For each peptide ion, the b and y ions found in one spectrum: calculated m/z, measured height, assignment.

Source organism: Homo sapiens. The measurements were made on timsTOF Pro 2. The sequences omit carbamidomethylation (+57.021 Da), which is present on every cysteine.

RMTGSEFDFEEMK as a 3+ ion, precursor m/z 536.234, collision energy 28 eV
278.153 | 251 "y2"
288.149 | 380 "b2"
342.157 | 494 "y5^2"
389.197 | 220 "b3"
405.184 | 646 "b7^2"
446.218 | 330 "b4"
473.205 | 406 "y7^2"
533.250 | 482 "b5"
536.232 | 327 "b9^2"
536.238 | 460 "y4"
660.277 | 353 "y11^2"
662.293 | 999 "b6"
665.274 | 296 "b11^2"
683.307 | 330 "y5"
798.334 | 612 "y6"
809.361 | 68 "b7"
924.388 | 273 "b8"
945.402 | 190 "y7"
1074.445 | 289 "y8"
1161.477 | 342 "y9"

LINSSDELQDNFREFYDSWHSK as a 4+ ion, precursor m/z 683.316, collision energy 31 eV
322.661 | 535 "y5^2"
341.218 | 691 "b3"
428.250 | 333 "b4"
535.241 | 454 "y8^2"
557.283 | 419 "y4"
630.309 | 217 "b6"
644.315 | 237 "y5"
759.342 | 490 "y6"
759.352 | 747 "b7"
808.368 | 651 "y12^2"
831.392 | 626 "b14^2"
865.882 | 999 "y13^2"
872.436 | 414 "b8"
922.405 | 540 "y7"
929.911 | 207 "y14^2"
986.453 | 474 "y15^2"
1043.971 | 434 "b17^2"
1050.974 | 348 "y16^2"
1069.474 | 161 "y8"
1108.488 | 585 "y17^2"
1152.004 | 989 "y18^2"
1180.527 | 429 "b19^2"
1195.520 | 429 "y19^2"

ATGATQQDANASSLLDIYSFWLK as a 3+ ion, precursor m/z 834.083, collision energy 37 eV
301.151 | 250 "b4"
402.198 | 227 "b5"
422.224 | 387 "y6^2"
446.276 | 728 "y3"
478.766 | 387 "y7^2"
530.257 | 434 "b6"
536.279 | 330 "y8^2"
592.821 | 380 "y9^2"
593.345 | 465 "y4"
649.363 | 157 "y10^2"
658.315 | 320 "b7"
680.377 | 545 "y5"
736.395 | 90 "y12^2"
773.342 | 230 "b8"
843.440 | 999 "y6"
844.380 | 349 "b9"
864.454 | 188 "y15^2"
956.524 | 302 "y7"
958.422 | 470 "b10"
985.997 | 416 "y17^2"
1029.460 | 395 "b11"
1071.551 | 699 "y8"
1100.550 | 111 "y19^2"
1116.492 | 206 "b12"
1184.635 | 483 "y9"
1203.524 | 885 "b13"
1297.719 | 206 "y10"
1316.608 | 175 "b14"
1384.751 | 108 "y11"
1429.692 | 225 "b15"
1471.783 | 157 "y12"
1544.719 | 108 "b16"
1657.803 | 88 "b17"

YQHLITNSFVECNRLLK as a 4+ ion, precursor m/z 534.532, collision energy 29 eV
260.197 | 570 "y2"
292.129 | 379 "b2"
378.706 | 799 "b6^2"
429.188 | 429 "b3"
466.753 | 999 "y7^2"
479.243 | 479 "b8^2"
516.287 | 616 "y8^2"
529.382 | 287 "y4"
542.272 | 666 "b4"
552.777 | 374 "b9^2"
589.821 | 689 "y9^2"
633.337 | 835 "y10^2"
643.425 | 110 "y5"
655.356 | 702 "b5"
690.359 | 753 "y11^2"
740.882 | 461 "y12^2"
756.404 | 260 "b6"
797.424 | 538 "y13^2"
803.456 | 255 "y6"
870.447 | 292 "b7"
932.498 | 274 "y7"
957.479 | 579 "b8"
1031.567 | 511 "y8"
1178.635 | 397 "y9"
1203.616 | 388 "b10"

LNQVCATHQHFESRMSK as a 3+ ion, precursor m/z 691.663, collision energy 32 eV
228.134 | 214 "b2"
356.193 | 239 "b3"
455.261 | 137 "b4"
511.248 | 166 "y8^2"
526.751 | 225 "b9^2"
595.280 | 321 "b10^2"
608.318 | 186 "y5"
615.292 | 227 "b5"
643.807 | 237 "y10^2"
686.329 | 343 "b6"
694.330 | 155 "y11^2"
729.849 | 458 "y12^2"
737.361 | 143 "y6"
809.864 | 999 "y13^2"
859.398 | 168 "y14^2"
884.429 | 43 "y7"
923.428 | 114 "y15^2"
924.436 | 243 "b8"
963.939 | 257 "b16^2"
980.449 | 394 "y16^2"
1021.488 | 157 "y8"

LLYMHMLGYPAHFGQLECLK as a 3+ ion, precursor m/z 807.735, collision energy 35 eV
390.239 | 727 "b3"
549.270 | 863 "y4"
566.284 | 943 "y9^2"
645.822 | 775 "b11^2"
650.329 | 759 "y11^2"
658.338 | 591 "b5"
662.354 | 559 "y5"
714.352 | 823 "b12^2"
731.861 | 671 "y12^2"
760.372 | 639 "y13^2"
787.886 | 695 "b13^2"
789.379 | 424 "b6"
790.413 | 999 "y6"
816.914 | 887 "y14^2"
847.434 | 264 "y7"
880.426 | 639 "b15^2"
882.434 | 831 "y15^2"
902.463 | 831 "b7"
950.964 | 456 "y16^2"
959.484 | 927 "b8"
994.503 | 400 "y8"
1081.505 | 464 "b18^2"
1122.547 | 352 "b9"
1154.557 | 647 "y19^2"
1290.637 | 360 "b11"
1299.651 | 616 "y11"

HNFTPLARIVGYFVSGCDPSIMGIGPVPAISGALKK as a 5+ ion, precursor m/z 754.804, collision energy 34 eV
442.782 | 914 "y9^2"
469.254 | 188 "b8^2"
500.225 | 327 "b4"
516.350 | 488 "y5"
569.353 | 399 "y12^2"
575.330 | 999 "b10^2"
603.382 | 439 "y6"
603.841 | 175 "b11^2"
625.895 | 524 "y13^2"
654.406 | 394 "y14^2"
685.372 | 408 "b12^2"
716.466 | 350 "y7"
719.926 | 112 "y15^2"
758.907 | 775 "b13^2"
776.468 | 390 "y16^2"
781.399 | 112 "b7"
787.504 | 264 "y8"
808.441 | 551 "b14^2"
851.957 | 426 "b15^2"
868.511 | 457 "y18^2"
880.468 | 493 "b16^2"
884.556 | 932 "y9"
926.024 | 188 "y19^2"
960.483 | 399 "b17^2"
983.625 | 318 "y10"
1006.039 | 627 "y20^2"
1017.996 | 493 "b18^2"
1034.550 | 564 "y21^2"
1066.523 | 497 "b19^2"
1078.066 | 452 "y22^2"
1080.678 | 322 "y11"
1110.039 | 296 "b20^2"
1137.699 | 296 "y12"
1206.674 | 112 "b11"
1307.805 | 287 "y14"

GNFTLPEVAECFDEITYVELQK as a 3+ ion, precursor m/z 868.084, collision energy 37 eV
319.140 | 480 "b3"
388.255 | 414 "y3"
420.188 | 321 "b4"
497.284 | 999 "y8^2"
517.298 | 263 "y4"
533.272 | 899 "b5"
561.806 | 434 "y9^2"
616.366 | 364 "y5"
772.869 | 465 "y12^2"
779.430 | 527 "y6"
858.436 | 418 "b8"
880.477 | 410 "y7"
922.443 | 476 "y15^2"
929.473 | 310 "b9"
993.562 | 283 "y8"
1035.490 | 600 "y17^2"
1058.515 | 201 "b10"
1092.032 | 349 "y18^2"
1122.604 | 101 "y9"
1142.556 | 585 "y19^2"
1218.546 | 387 "b11"
1237.631 | 310 "y10"
1609.684 | 197 "b14"

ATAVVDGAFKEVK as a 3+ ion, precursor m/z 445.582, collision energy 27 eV
246.181 | 319 "y2"
389.727 | 573 "y7^2"
442.266 | 375 "b5"
447.240 | 586 "y8^2"
496.774 | 568 "y9^2"
503.319 | 405 "y4"
545.282 | 245 "b11^2"
581.827 | 357 "y11^2"
632.351 | 400 "y12^2"
650.387 | 306 "y5"
721.424 | 383 "y6"
778.446 | 999 "y7"
893.473 | 375 "y8"
992.541 | 495 "y9"
1091.609 | 164 "y10"

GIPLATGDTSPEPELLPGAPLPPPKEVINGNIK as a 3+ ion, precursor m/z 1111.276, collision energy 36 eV
452.287 | 371 "b5"
553.334 | 578 "b6"
610.356 | 485 "b7"
653.380 | 999 "y12^2"
826.430 | 492 "b9"
913.463 | 628 "b10"
1111.647 | 350 "y10"
1139.558 | 592 "b12"
1210.183 | 621 "y23^2"
1253.699 | 699 "y24^2"
1361.737 | 771 "y26^2"
1365.653 | 521 "b14"
1390.247 | 442 "y27^2"
1532.832 | 699 "y30^2"

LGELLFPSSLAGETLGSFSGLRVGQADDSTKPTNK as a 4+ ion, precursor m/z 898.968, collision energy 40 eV
300.155 | 377 "b3"
413.239 | 460 "b4"
459.256 | 284 "y4"
526.324 | 243 "b5"
587.351 | 236 "y5"
673.392 | 999 "b6"
680.839 | 207 "y13^2"
770.445 | 214 "b7"
775.431 | 140 "y7"
815.431 | 274 "y15^2"
843.942 | 198 "y16^2"
857.477 | 329 "b8"
887.458 | 290 "y17^2"
890.458 | 377 "y8"
960.992 | 191 "y18^2"
1004.508 | 639 "y19^2"
1033.019 | 303 "y20^2"
1089.561 | 153 "y21^2"
1140.085 | 214 "y22^2"
1185.651 | 198 "b12"
1233.117 | 316 "y24^2"
1261.602 | 134 "y12"
1268.635 | 220 "y25^2"
1360.670 | 249 "y13"